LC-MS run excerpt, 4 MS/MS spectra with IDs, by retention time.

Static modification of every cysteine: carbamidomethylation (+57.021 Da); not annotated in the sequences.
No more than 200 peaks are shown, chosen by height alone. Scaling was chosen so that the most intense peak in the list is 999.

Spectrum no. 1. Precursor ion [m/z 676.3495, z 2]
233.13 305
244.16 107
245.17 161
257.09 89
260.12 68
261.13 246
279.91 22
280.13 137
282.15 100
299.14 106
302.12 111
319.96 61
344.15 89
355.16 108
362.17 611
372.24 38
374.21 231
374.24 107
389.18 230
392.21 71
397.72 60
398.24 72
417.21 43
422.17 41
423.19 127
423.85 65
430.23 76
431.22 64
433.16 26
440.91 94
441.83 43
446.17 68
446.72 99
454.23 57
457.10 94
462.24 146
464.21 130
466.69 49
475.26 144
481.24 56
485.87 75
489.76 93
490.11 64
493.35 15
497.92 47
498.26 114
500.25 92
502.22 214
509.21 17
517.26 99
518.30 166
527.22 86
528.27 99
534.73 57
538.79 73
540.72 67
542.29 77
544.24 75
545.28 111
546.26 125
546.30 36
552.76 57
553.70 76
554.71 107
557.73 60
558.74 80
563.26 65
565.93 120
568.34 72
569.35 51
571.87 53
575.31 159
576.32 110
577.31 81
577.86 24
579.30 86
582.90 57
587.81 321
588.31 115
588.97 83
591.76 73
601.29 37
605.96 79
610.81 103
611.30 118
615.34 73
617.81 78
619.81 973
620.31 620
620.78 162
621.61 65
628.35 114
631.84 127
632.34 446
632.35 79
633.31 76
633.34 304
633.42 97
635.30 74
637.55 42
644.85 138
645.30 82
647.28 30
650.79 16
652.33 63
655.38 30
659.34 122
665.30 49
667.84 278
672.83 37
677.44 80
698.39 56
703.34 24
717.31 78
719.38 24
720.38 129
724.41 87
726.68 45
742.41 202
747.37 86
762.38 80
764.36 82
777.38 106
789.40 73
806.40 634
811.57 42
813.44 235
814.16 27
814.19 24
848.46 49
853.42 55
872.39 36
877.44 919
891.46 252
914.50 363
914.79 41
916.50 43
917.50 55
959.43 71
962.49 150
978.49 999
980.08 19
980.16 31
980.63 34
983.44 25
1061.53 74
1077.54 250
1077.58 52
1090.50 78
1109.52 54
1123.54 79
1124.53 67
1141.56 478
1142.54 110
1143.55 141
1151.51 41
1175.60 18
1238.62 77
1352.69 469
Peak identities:
mz,ion
244.16,y2
462.24,y4
632.34,y6
719.38,y7
806.40,y8
877.44,y9
978.49,y10
1141.56,y11
1238.62,y12
619.81,y12^2
374.21,b3
475.26,b4
546.30,b5
633.31,b6
777.38,b8
398.24,y4-CH4SO
568.34,y6-CH4SO
655.38,y7-CH4SO
742.41,y8-CH4SO
430.23,y9-H2O^2
914.50,y10-CH4SO
481.24,y10-NH3^2
1123.54,y11-H2O
1124.53,y11-NH3
587.81,y12-CH4SO^2
610.81,y12-H2O^2
611.30,y12-NH3^2
528.27,b5-H2O
1090.50,b11-H2O
518.30,a5
667.84,precursor-NH3^2
260.12,internal TAS
362.17,internal PYT
588.31,y12-CH4SO^2 isotope
620.31,y12^2 isotope
633.34,y6 isotope
Top hit: LPYTASSGLM[Oxidation]APK, 0.99

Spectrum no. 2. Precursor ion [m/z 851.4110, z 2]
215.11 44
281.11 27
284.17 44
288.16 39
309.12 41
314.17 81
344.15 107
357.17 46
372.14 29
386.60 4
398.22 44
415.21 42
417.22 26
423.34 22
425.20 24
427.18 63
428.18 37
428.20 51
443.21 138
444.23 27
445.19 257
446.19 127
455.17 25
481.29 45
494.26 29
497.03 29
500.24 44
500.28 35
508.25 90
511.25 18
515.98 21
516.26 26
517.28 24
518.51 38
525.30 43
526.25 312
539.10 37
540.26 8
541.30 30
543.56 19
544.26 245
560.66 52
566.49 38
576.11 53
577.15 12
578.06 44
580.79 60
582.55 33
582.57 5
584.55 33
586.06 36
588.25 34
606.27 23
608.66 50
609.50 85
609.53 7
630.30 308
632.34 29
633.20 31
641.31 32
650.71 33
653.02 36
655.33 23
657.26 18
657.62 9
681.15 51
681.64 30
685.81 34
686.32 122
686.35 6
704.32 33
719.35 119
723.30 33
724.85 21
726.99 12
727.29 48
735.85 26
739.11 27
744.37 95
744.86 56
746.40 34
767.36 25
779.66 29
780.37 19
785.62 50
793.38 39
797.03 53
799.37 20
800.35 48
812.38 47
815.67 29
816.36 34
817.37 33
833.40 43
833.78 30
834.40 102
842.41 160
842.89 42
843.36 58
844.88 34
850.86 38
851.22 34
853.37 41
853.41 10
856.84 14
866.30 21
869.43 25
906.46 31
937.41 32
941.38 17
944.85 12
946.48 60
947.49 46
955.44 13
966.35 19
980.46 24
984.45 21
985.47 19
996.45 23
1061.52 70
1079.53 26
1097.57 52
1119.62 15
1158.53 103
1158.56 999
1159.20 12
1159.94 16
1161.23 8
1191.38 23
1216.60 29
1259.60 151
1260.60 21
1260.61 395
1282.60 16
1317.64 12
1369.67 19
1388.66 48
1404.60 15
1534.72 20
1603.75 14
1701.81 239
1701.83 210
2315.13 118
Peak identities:
mz,ion
606.27,y6
719.35,y7
833.40,y8
946.48,y9
1061.52,y10
1158.56,y11
1259.60,y12
630.30,y12^2
1388.66,y13
744.37,y14^2
215.11,b2
314.17,b3
443.21,b4
544.26,b5
641.31,b6
869.43,b8
1282.60,b12
1369.67,b13
588.25,y6-H2O
816.36,y8-NH3
685.81,y13-H2O^2
686.32,y13-NH3^2
735.85,y14-NH3^2
425.20,b4-H2O
526.25,b5-H2O
1079.53,b10-NH3
842.41,precursor-H2O^2
842.89,precursor-NH3^2
1701.81,precursor
344.15,internal DVE
744.86,y14^2 isotope
817.37,y8-NH3 isotope
947.49,y9 isotope
1260.60,y12 isotope
Top hit: VDVETPDINIEGSEGK, 0.99

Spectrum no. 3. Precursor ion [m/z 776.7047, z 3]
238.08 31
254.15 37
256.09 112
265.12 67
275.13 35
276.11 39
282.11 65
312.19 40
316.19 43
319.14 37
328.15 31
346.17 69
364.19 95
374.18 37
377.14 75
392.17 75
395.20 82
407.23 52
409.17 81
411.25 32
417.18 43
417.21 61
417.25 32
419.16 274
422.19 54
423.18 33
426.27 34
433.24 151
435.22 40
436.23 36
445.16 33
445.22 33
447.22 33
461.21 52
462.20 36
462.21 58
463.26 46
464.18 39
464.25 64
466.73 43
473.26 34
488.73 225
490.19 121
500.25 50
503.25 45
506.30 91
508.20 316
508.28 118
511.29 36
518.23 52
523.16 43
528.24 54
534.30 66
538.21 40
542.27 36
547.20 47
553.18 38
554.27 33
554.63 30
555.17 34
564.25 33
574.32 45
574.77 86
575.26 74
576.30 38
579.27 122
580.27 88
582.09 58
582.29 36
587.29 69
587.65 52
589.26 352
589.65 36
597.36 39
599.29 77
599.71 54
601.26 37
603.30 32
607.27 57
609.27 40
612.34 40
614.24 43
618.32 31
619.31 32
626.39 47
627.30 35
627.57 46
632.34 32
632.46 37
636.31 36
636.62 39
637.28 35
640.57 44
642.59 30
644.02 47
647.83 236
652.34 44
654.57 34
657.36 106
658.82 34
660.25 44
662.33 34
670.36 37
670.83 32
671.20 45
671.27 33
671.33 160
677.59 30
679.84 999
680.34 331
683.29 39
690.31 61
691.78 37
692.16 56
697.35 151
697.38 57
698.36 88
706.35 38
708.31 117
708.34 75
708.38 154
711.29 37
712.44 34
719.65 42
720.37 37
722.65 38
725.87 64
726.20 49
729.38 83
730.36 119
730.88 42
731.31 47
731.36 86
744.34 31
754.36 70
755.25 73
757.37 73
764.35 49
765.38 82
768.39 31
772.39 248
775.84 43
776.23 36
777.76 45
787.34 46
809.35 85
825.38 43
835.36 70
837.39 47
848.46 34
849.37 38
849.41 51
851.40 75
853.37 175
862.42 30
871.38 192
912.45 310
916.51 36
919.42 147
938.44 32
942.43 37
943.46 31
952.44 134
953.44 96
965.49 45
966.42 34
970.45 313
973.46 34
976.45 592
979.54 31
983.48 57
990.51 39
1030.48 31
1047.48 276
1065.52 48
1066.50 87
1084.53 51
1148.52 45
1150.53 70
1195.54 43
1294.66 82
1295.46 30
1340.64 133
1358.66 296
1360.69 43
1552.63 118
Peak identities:
mz,ion
395.20,y3
508.28,y4
772.39,y6
919.42,y7
976.45,y8
488.73,y8^2
1047.48,y9
1148.52,y10
574.77,y10^2
1358.66,y12
679.84,y12^2
508.20,b5
607.27,b6
708.31,b7
871.38,b8
970.45,b9
912.45,y8-CH4SO
983.48,y9-CH4SO
1084.53,y10-CH4SO
1294.66,y12-CH4SO
1340.64,y12-H2O
670.83,y12-H2O^2
671.33,y12-NH3^2
720.37,y13-H2O^2
256.09,b3-H2O
419.16,b4-H2O
490.19,b5-H2O
589.26,b6-H2O
690.31,b7-H2O
853.37,b8-H2O
952.44,b9-H2O
312.19,internal PLT
316.19,internal TLT
346.17,internal VTY-H2O
364.19,internal VTY
435.22,internal TYAV
463.26,internal VTYV
587.29,internal PLTAGM[Oxidation]
680.34,y12^2 isotope
953.44,b9-H2O isotope
Top hit: DGTYAVTYVPLTAGM[Oxidation]YTLTM[Oxidation]K, 0.99

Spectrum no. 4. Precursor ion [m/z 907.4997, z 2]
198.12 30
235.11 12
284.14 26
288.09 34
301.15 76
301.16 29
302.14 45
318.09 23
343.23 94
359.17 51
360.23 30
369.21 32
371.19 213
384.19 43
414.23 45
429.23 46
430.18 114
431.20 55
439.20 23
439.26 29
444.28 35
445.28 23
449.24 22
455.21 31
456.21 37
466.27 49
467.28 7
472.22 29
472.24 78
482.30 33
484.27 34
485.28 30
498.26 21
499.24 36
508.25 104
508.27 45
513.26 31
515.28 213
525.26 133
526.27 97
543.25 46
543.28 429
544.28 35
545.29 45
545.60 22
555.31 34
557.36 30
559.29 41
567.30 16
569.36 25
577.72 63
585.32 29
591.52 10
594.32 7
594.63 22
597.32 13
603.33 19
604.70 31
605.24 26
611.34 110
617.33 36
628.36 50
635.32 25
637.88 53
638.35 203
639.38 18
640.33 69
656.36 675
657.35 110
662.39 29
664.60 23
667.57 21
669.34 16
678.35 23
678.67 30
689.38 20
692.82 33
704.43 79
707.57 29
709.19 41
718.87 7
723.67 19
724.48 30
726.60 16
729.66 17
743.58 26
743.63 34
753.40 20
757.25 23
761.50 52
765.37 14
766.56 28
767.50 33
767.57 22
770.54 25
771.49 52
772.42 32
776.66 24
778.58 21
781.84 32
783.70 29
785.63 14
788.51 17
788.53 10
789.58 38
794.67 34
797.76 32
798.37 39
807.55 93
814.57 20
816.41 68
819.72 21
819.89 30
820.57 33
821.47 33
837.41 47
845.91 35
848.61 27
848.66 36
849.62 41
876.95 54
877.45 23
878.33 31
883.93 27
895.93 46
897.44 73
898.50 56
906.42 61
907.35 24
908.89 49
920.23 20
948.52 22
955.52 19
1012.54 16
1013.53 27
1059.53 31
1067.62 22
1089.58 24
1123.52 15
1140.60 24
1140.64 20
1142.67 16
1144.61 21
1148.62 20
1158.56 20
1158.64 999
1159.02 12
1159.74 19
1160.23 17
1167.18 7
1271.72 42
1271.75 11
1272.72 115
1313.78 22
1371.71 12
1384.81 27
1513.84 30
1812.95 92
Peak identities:
mz,ion
343.23,y3
444.28,y4
557.36,y5
704.43,y6
1158.64,y10
1271.72,y11
1384.81,y12
1513.84,y13
821.47,y14^2
301.15,b3
430.18,b4
543.28,b5
656.36,b6
753.40,b7
1140.60,y10-H2O
525.26,b5-H2O
638.35,b6-H2O
515.28,a5
628.36,a6
898.50,precursor-H2O^2
371.19,internal QEL
455.21,internal PIED
526.27,b5-H2O isotope
544.28,b5 isotope
Top hit: ATQELIPIEDFITPVK, 0.99

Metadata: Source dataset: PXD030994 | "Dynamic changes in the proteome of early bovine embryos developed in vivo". Sample species: Bos taurus. For digestion, trypsin was used. Mass spectrometer: timsTOF Pro.